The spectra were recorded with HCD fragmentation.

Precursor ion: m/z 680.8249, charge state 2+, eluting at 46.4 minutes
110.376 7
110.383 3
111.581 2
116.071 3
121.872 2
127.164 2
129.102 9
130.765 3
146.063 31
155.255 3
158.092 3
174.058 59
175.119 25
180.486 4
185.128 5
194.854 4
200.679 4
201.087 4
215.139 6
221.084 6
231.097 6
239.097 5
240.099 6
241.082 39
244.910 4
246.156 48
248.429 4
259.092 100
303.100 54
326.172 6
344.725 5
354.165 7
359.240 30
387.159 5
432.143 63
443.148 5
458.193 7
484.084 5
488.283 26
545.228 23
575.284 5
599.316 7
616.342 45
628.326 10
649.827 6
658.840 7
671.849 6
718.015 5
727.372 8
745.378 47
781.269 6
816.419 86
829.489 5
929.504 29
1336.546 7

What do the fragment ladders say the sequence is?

The precursor m/z of 680.8249 at charge 2+ translates to a neutral mass of 1359.635 Da.

Stepping through the y ions from the C-terminus, beginning from water plus a proton (19.018):
y1 175.119: +156.101 = R
y2 246.156: +71.037 = A
y3 359.240: +113.084 = L/I
y4 488.283: +129.043 = E
y5 616.342: +128.059 = Q
y6 745.378: +129.036 = E
y7 816.419: +71.041 = A
y8 929.504: +113.085 = L/I
Mass difference, last y ion to MH+: 431.14 = a gap that this step does not resolve

b ladder (N-terminus first), start = proton (1.007):
b1 174.058: +173.051 = M with the terminal +42.01
b2 303.100: +129.042 = E
b3 432.143: +129.043 = E
b4 545.228: +113.085 = L/I

The matched peptide is (ac)-MEELAEQEIAR, calculated mass 1359.634 Da. The masses do not tell L from I, so that choice is not read from the ladders.

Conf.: 99%
Fragment matches:
y1 175.119
y2 246.156
y3 359.240
y4 488.283
y5 616.342
y6 745.378
y7 816.419
y8 929.504
b1 174.058
b2 303.100
b3 432.143
b4 545.228
y1-NH3 158.092
y5-NH3 599.316
y6-H2O 727.372
a1 146.063
LA internal 185.128
AE internal 201.087
EE-CO internal 231.097
EE-H2O internal 241.082
EE internal 259.092